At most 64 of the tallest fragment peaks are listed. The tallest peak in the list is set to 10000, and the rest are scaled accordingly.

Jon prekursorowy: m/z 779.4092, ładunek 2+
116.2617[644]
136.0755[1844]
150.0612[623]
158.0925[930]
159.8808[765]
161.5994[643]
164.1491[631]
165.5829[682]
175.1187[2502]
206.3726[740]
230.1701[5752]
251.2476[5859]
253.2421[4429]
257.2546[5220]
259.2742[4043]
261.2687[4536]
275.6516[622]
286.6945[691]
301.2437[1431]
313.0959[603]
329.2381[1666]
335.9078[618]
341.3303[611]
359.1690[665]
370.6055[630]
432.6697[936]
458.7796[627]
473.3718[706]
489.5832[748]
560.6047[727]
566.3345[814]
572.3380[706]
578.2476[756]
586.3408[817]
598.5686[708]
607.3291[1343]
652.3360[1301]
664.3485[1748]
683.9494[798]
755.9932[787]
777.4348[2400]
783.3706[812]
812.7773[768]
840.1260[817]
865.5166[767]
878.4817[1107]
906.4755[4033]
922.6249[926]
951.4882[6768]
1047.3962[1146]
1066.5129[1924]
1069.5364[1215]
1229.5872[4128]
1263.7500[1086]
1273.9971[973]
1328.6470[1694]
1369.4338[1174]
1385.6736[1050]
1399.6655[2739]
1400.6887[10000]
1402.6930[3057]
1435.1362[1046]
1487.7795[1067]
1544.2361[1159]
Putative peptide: (+229.16)-VYDGLEYLNSR, probability 99%
Molecular formula: C67[13C]4H109N16[15N]O22; Calculated mass: 1556.8038 Da; Explained intensity: 36%; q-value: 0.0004; From protein: Outer dynein arm-docking complex subunit 4 (MGAL_10B020476, A0A8B6DRX3); Residues: 252-262; Taxon: Mytilus galloprovincialis; Precursor neutral mass: 1556.804 Da
Marked peaks:
116.2617[644] unassigned
136.0755[1844] immonium Y
150.0612[623] unassigned
158.0925[930] y1-NH3
159.8808[765] unassigned
161.5994[643] unassigned
164.1491[631] unassigned
165.5829[682] unassigned
175.1187[2502] y1
206.3726[740] unassigned
230.1701[5752] tag ion
251.2476[5859] unassigned
253.2421[4429] unassigned
257.2546[5220] unassigned
259.2742[4043] unassigned
261.2687[4536] unassigned
275.6516[622] unassigned
286.6945[691] unassigned
301.2437[1431] a1
313.0959[603] unassigned
329.2381[1666] b1
335.9078[618] unassigned
341.3303[611] unassigned
359.1690[665] y3-NH3
370.6055[630] unassigned
432.6697[936] unassigned
458.7796[627] unassigned
473.3718[706] unassigned
489.5832[748] unassigned
560.6047[727] unassigned
566.3345[814] unassigned
572.3380[706] unassigned
578.2476[756] unassigned
586.3408[817] unassigned
598.5686[708] unassigned
607.3291[1343] b3
652.3360[1301] y5
664.3485[1748] b4
683.9494[798] unassigned
755.9932[787] unassigned
777.4348[2400] b5
783.3706[812] unassigned
812.7773[768] unassigned
840.1260[817] unassigned
865.5166[767] unassigned
878.4817[1107] a6
906.4755[4033] b6
922.6249[926] unassigned
951.4882[6768] y8
1047.3962[1146] unassigned
1066.5129[1924] y9
1069.5364[1215] b7
1229.5872[4128] y10
1263.7500[1086] unassigned
1273.9971[973] unassigned
1328.6470[1694] unassigned
1369.4338[1174] unassigned
1385.6736[1050] unassigned
1399.6655[2739] unassigned
1400.6887[10000] unassigned
1402.6930[3057] unassigned
1435.1362[1046] unassigned
1487.7795[1067] unassigned
1544.2361[1159] unassigned

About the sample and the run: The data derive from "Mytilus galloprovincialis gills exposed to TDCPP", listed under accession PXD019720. Sampled organism(s): Mytilus galloprovincialis. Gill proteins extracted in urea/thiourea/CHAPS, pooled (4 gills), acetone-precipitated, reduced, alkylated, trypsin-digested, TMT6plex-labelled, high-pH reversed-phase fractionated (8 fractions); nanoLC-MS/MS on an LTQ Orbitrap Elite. Recorded for this sample: run type: fraction series; material: gills; mixed conditions: control, solvent control (acetone) and TDCPP 10 µg/L at 7 and 28 days; extract: high pH reversed-phase peptide fraction; fraction: fraction 3. Protease for the digest: trypsin. Data acquired on LTQ Orbitrap Elite.